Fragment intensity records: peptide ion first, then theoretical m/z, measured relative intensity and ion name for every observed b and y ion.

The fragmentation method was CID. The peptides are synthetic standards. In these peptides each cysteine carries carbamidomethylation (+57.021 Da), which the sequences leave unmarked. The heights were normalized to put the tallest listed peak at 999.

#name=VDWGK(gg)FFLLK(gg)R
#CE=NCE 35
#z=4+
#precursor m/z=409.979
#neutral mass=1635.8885
(175.1190, 50) y1
(209.1321, 30) y2^2+
(215.1026, 190) b2
(264.1693, 60) y5^3+
(265.6741, 150) y3^2+
(313.1921, 150) y6^3+
(322.2161, 390) y4^2+
(350.6743, 270) b5^2+
(393.9048, 100) y7^3+
(395.7503, 999) y5^2+
(401.1819, 579) b3
(417.2568, 250) y2
(424.2085, 60) b6^2+
(458.2034, 60) b4
(469.2845, 729) y6^2+
(474.9383, 909) y9^3+
(488.2662, 30) b10^3+
(497.7427, 160) b7^2+
(513.2806, 380) y10^3+
(530.3409, 280) y3
(554.2847, 120) b8^2+
(590.3535, 20) y7^2+
(618.8642, 90) y8^2+
(643.4250, 130) y4
(700.3413, 60) b5
(847.4097, 10) b6

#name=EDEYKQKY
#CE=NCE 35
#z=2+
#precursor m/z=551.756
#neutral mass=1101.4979
(182.0812, 559) y1
(245.0768, 200) b2
(283.6685, 40) y4^2+
(310.1761, 460) y2
(365.2001, 799) y5^2+
(374.1194, 240) b3
(397.1718, 40) b6^2+
(429.7214, 999) y6^2+
(438.2347, 400) y3
(461.2193, 939) b7^2+
(487.2349, 659) y7^2+
(537.1827, 280) b4
(566.3297, 539) y4
(665.2777, 120) b5
(729.3930, 799) y5
(793.3363, 380) b6
(858.4356, 300) y6
(921.4312, 539) b7
(973.4625, 20) y7

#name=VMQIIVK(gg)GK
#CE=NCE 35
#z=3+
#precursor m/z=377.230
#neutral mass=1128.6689
(147.1128, 10) y1
(204.1343, 210) y2
(223.6397, 30) y3^2+
(231.1162, 90) b2
(273.1739, 330) y4^2+
(329.7159, 90) y5^2+
(359.1747, 180) b3
(386.2580, 30) y6^2+
(446.2722, 559) y3
(450.2873, 290) y7^2+
(463.7782, 210) b7^2+
(472.2588, 649) b4
(515.8075, 150) y8^2+
(545.3406, 999) y4
(585.3429, 380) b5
(658.4246, 40) y5
(684.4113, 60) b6

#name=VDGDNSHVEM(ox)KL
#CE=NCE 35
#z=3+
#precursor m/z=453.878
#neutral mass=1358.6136
(215.1026, 130) b2
(387.1510, 20) b4
(407.2323, 10) y3
(430.2207, 30) y7^2+
(487.2422, 110) y8^2+
(536.2748, 20) y4
(544.7557, 30) y9^2+
(573.2664, 949) y10^2+
(614.7668, 20) b11^2+
(630.7799, 999) y11^2+
(635.3433, 20) y5

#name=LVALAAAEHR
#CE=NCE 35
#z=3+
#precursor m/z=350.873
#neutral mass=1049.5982
(213.1598, 100) b2
(327.6695, 30) y6^2+
(384.2116, 20) y7^2+
(419.7301, 999) y8^2+
(469.2643, 60) y9^2+
(654.3318, 10) y6

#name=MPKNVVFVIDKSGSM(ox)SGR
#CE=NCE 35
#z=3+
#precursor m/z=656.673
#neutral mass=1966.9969
(229.1005, 20) b2
(349.1503, 20) y7^2+
(357.1955, 60) b3
(413.1978, 200) y8^2+
(458.2597, 40) b8^2+
(466.2079, 40) y4
(470.7113, 60) y9^2+
(471.2384, 80) b4
(527.2533, 160) y10^2+
(553.2399, 80) y5
(570.3068, 140) b5
(572.3152, 60) b10^2+
(576.7875, 80) y11^2+
(610.2614, 220) y6
(669.3752, 80) b6
(679.8787, 140) b12^2+
(697.2933, 519) y7
(699.8559, 240) y13^2+
(708.3894, 40) b13^2+
(749.3901, 140) y14^2+
(751.9054, 20) b14^2+
(806.4116, 999) y15^2+
(816.4437, 120) b7
(825.3883, 180) y8
(870.4591, 539) y16^2+
(897.4499, 60) b17^2+
(915.5121, 200) b8
(918.9855, 839) y17^2+
(940.4153, 220) y9
(1028.5962, 100) b9
(1053.4994, 80) y10
(1143.6230, 140) b10
(1152.5677, 20) y11

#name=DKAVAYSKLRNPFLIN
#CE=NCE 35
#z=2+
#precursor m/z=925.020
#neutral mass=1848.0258
(359.2289, 18) y3
(414.2347, 53) b4
(485.2718, 53) b5
(488.7767, 18) b9^2+
(601.3562, 35) y10^2+
(603.3501, 70) y5
(648.3351, 70) b6
(672.3751, 18) b12^2+
(717.3930, 53) y6
(718.4064, 53) y12^2+
(735.3672, 53) b7
(745.9094, 140) b13^2+
(802.4514, 999) b14^2+
(803.4592, 245) y14^2+
(858.9934, 683) b15^2+
(863.4622, 70) b8
(867.5067, 350) y15^2+
(873.4941, 123) y7
(976.5462, 70) b9
(986.5782, 105) y8
(1114.6731, 53) y9
(1132.6473, 158) b10
(1201.7052, 88) y10
(1246.6902, 175) b11
(1364.7686, 70) y11
(1435.8057, 70) y12

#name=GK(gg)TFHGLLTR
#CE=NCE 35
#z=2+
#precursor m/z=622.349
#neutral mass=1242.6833
(175.1190, 30) y1
(276.1666, 140) y2
(280.1818, 10) y5^2+
(300.1666, 190) b2
(348.7112, 230) y6^2+
(371.6852, 50) b6^2+
(389.2507, 300) y3
(401.2143, 130) b3
(422.2454, 10) y7^2+
(428.2272, 30) b7^2+
(472.7693, 150) y8^2+
(484.7693, 50) b8^2+
(502.3347, 140) y4
(535.2931, 60) b9^2+
(548.2827, 130) b4
(559.3562, 999) y5
(593.8382, 579) y9^2+
(685.3416, 470) b5
(696.4152, 589) y6
(742.3631, 80) b6
(843.4835, 519) y7
(855.4471, 230) b7
(944.5312, 809) y8
(968.5312, 180) b8
(1069.5789, 140) b9

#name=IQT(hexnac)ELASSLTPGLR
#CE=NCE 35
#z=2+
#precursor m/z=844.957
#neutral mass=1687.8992
(442.2773, 689) y4
(543.3250, 370) y5
(656.4090, 160) y6
(724.3856, 10) y12^2+
(743.4410, 999) y7
(788.4036, 20) b5
(830.4730, 190) y8
(901.5101, 110) y9
(1014.5942, 40) y10
(1143.6368, 30) y11
(1146.5889, 10) b9
(1247.6366, 70) b10
(1447.7639, 20) y12